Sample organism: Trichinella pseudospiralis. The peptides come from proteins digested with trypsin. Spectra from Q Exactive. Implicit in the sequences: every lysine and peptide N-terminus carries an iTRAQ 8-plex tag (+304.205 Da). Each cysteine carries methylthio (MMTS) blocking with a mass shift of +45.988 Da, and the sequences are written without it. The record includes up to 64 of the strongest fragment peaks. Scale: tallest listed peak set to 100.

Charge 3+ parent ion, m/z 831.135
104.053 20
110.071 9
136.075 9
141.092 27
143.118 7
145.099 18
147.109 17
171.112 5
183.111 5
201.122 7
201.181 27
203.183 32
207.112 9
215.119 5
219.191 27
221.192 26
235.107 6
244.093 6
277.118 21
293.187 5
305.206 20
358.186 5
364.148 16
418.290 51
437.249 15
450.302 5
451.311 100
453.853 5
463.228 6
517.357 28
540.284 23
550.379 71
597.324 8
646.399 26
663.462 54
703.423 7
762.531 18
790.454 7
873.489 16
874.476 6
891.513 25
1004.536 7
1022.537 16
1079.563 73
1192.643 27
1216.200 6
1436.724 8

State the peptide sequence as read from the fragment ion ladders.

The uncharged mass of the precursor at m/z 831.135 (3+) is 2490.383 Da.

Starting from water plus a proton (19.018), the y series reads from the C-terminus:
y1 451.311: +432.293 = K(+304.21)
y2 550.379: +99.068 = V
y3 663.462: +113.083 = L/I
y4 762.531: +99.069 = V
From the final y ion to the whole peptide (MH+): 1728.86 = residues not identified by this step

We read the b series from the N-terminus, starting from a proton (1.007):
b1 418.290: +417.283 = L/I with the terminal +304.21
b2 517.357: +99.067 = V
b3 646.399: +129.042 = E
b4 703.423: +57.024 = G
b5 790.454: +87.031 = S
b6 891.513: +101.059 = T
b7 1022.537: +131.024 = M
b8 1079.563: +57.026 = G
b9 1192.643: +113.080 = L/I

From b 1192.643, y 762.531 and the neutral mass: 537.22 = residues not identified by this step

Sequence with mass gaps: LVEGSTMGL<gap 537.22>VLVK. L = Leu or Ile.

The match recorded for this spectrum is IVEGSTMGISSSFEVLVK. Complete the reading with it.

537.22 = SSSFE (calculated 537.207)
Total: 2490.386 Da calculated, 2490.383 Da from the precursor.

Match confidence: 0.99
Identified fragments: 451.311 is y1 | 550.379 is y2 | 663.462 is y3 | 762.531 is y4 | 418.290 is b1 | 517.357 is b2 | 646.399 is b3 | 703.423 is b4 | 790.454 is b5 | 891.513 is b6 | 1022.537 is b7 | 1079.563 is b8 | 1192.643 is b9 | 873.489 is b6-H2O | 1004.536 is b7-H2O | 143.118 is GI-CO internal | 171.112 is GI internal | 183.111 is IS-H2O internal | 201.122 is IS internal | 364.148 is SFE internal | 104.053 is Imm-M | 305.206 is tag ion